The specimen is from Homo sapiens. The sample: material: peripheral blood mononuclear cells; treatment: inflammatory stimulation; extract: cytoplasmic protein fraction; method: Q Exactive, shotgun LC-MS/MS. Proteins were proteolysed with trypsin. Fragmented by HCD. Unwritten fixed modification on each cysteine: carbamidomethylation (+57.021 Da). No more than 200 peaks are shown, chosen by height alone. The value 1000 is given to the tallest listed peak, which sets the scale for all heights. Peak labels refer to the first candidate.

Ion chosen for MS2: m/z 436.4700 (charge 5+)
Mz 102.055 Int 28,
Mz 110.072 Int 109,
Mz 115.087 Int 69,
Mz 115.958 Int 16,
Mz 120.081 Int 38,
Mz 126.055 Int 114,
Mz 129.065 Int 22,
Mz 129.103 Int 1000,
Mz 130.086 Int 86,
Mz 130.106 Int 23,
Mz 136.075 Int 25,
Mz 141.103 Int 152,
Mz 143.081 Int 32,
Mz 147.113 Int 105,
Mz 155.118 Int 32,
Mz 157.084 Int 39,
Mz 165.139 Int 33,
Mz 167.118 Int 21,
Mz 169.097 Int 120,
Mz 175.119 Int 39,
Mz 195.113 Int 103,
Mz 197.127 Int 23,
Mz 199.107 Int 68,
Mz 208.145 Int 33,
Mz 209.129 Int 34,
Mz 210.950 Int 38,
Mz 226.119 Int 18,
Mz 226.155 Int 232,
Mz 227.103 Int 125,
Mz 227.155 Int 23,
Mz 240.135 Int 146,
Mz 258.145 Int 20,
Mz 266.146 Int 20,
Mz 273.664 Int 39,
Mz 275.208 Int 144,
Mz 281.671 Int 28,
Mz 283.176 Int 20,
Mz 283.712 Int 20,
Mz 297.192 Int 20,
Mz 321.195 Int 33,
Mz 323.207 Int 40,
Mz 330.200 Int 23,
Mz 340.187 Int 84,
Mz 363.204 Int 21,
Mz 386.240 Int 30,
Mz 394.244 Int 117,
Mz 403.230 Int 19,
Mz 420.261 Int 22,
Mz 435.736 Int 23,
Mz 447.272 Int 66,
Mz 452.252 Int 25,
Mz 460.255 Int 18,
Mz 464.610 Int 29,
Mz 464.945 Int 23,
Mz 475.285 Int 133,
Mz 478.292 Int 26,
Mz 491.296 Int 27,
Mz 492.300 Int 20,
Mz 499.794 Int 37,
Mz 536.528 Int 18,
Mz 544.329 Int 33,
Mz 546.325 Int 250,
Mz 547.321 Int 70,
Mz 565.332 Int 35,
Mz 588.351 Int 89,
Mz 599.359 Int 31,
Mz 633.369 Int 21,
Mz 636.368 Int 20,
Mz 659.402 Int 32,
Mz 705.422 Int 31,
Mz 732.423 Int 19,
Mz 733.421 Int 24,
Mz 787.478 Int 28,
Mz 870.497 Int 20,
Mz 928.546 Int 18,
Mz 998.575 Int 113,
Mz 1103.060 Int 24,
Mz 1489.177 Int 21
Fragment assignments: 147.113: y1; 275.208: y2; 475.285: y4; 546.325: y5; 273.664: y5++; 659.402: y6; 330.200: y6++; 998.575: y9; 499.794: y9++; 464.610: y13+++; 928.546: y18++; 226.155: b2; 323.207: b3; 420.261: b4; 588.351: b6; 787.478: b8; 394.244: b8++; 478.292: b10++; 129.103: y1-H2O; 130.086: y1-NH3; 386.240: y3-H2O; 208.145: b2-H2O; 209.129: b2-NH3; 403.230: b4-NH3; 240.135: internal APA; 266.146: internal PPA; 297.192: internal PAK; 340.187: internal PEL; 363.204: internal PPPA; 452.252: internal PKPE; 460.255: internal PPPPA; 491.296: internal PPPAK; 565.332: internal PKPEL; 102.055: imm(E); 130.106: y1-H2O isotope; 464.945: y13+++ isotope
Sequences that fit:
1. KPPPPAKAPAPKPELIAAEKK (prob. 90%)
Modified residues: none
Calculated monoisotopic mass: 2177.2936 Da
Backbone bonds with an ion: 12 of 20
Protein: CD2-associated protein (CD2AP, Q9Y5K6)
Position in protein: 340-360
Organism: Homo sapiens
Observed mass: 2177.314 Da
Order not fixed by the main ion series: K1-P2, P5-A6, K7-A8, P9-A10, P11-K12, P13-L15, A18-E19